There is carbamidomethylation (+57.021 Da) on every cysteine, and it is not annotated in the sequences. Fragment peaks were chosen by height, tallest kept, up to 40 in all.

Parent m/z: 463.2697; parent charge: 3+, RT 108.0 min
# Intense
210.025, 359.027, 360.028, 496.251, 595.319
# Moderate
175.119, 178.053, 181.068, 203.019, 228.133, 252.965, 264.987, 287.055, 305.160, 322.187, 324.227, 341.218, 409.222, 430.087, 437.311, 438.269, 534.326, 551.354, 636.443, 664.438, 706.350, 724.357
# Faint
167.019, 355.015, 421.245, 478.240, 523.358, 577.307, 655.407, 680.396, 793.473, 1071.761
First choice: IPILNIEVSSFR
Match confidence: confident
Alternative assignments: nothing close
Elemental formula: C64H106N16O18 | Precursor error: +0.1 ppm | Share of listed intensity explained: 55% | Species: Salmo salar | Neutral mass: 1386.787 Da
Assignments: 175.119 y(1)+ | 228.133 int. LN | 305.160 y(2)-NH3+ | 322.187 y(2)+ | 324.227 b(3)+ | 341.218 int. ILN | 409.222 y(3)+ | 437.311 b(4)+ | 438.269 int. PILN | 478.240 y(4)-H2O+ | 496.251 y(4)+ | 523.358 a(5)+ | 534.326 b(5)-NH3+ | 551.354 b(5)+ | 577.307 y(5)-H2O+ | 595.319 y(5)+ | 636.443 a(6)+ | 664.438 b(6)+ | 680.396 int. PILNIE | 706.350 y(6)-H2O+ | 724.357 y(6)+ | 793.473 b(7)+

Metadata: This one is from Salmo salar. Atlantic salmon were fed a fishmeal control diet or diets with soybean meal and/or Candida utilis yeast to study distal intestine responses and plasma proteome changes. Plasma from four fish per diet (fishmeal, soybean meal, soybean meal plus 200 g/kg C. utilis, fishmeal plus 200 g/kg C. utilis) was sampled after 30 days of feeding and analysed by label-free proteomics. Recorded for this sample: material: blood plasma. The enzyme used for digestion was trypsin. The instrument in this experiment was Q Exactive.